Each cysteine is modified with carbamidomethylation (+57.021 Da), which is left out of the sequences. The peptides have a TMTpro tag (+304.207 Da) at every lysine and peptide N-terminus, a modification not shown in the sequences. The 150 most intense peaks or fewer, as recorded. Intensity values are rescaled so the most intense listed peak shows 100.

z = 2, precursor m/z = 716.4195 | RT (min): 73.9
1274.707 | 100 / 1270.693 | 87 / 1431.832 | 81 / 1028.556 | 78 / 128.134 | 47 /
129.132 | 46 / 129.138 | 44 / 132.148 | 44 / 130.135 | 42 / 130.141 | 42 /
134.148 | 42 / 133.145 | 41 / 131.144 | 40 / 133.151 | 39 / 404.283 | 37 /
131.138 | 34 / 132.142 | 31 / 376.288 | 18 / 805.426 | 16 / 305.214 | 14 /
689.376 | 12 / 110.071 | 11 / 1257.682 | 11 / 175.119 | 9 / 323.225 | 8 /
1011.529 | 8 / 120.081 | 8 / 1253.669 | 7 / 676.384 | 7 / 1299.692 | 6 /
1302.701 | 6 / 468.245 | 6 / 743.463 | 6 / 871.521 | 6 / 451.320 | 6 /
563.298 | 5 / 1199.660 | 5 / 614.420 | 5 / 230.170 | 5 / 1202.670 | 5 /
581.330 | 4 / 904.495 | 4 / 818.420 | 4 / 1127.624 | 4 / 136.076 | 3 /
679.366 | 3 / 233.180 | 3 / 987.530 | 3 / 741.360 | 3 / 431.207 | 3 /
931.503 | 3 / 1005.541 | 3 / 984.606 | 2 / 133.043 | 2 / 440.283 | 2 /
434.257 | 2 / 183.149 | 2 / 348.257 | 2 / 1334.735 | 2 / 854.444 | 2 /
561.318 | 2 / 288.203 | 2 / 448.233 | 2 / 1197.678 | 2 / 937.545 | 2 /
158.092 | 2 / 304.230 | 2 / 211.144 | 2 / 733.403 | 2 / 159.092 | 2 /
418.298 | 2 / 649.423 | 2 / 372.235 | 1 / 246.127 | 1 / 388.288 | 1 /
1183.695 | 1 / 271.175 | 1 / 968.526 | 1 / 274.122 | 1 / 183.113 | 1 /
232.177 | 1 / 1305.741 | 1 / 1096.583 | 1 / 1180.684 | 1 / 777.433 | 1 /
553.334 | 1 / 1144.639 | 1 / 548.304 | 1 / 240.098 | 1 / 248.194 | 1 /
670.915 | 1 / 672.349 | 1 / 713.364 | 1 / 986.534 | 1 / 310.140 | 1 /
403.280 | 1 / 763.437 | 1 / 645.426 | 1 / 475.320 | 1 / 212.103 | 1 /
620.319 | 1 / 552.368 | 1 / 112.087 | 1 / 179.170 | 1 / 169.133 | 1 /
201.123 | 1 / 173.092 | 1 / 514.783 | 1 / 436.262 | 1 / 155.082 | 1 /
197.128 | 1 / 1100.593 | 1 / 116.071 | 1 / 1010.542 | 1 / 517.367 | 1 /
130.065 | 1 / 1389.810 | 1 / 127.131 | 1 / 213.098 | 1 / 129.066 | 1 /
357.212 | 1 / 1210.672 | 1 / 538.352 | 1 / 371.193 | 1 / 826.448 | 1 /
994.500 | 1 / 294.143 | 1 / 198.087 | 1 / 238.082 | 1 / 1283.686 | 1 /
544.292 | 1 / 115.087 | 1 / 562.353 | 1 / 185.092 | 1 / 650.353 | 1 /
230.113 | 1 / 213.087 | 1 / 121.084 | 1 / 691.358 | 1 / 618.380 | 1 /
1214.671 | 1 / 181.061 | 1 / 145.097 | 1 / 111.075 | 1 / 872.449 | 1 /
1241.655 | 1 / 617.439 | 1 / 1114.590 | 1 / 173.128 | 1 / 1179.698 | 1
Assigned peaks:
112.087,imm. R-NH3
127.131,tag reporter
128.134,tag reporter
129.132,tag reporter
129.138,tag reporter
130.135,tag reporter
130.141,tag reporter
131.138,tag reporter
131.144,tag reporter
132.142,tag reporter
132.148,tag reporter
133.043,imm. C(cam)
133.145,tag reporter
133.151,tag reporter
134.148,tag reporter
158.092,y1-NH3
175.119,y1
271.175,y2-NH3
288.203,y2
305.214,intact tag
371.193,int LEQ
376.288,a1
404.283,b1
431.207,y3-NH3
448.233,y3
468.245,int PLEQ
514.783,y8++
544.292,y4-NH3
561.318,y4
581.330,int PLEQL
614.420,b3
672.349,y5-NH3
689.376,y5
741.360,int PLEQLC
743.463,b4
818.420,y6
871.521,b5
931.503,y7
984.606,b6
1010.542,y8-H2O
1011.529,y8-NH3
1028.556,y8
1144.639,b7
1431.832,parent
Proposed peptides:
1. VPLEQLCLR	0.99
Modifications: only the fixed ones; Molecular formula: C57[13C]7H111N15[15N]2O17S; Monoisotopic mass: 1430.8240 Da; Error: +0.3 ppm; Backbone bonds with an ion: 8 of 8; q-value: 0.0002; Residues the ladder does not order: none

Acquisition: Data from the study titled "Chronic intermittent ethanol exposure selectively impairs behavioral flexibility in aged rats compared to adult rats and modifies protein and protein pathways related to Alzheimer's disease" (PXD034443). The sample is from Rattus norvegicus. Sample conditions: material: hippocampus; time: aged (70 weeks old at start); tmt mix: ethanol gavage and water gavage rats; fraction: 9. The protease used was trypsin. Spectra were acquired on Q Exactive HF.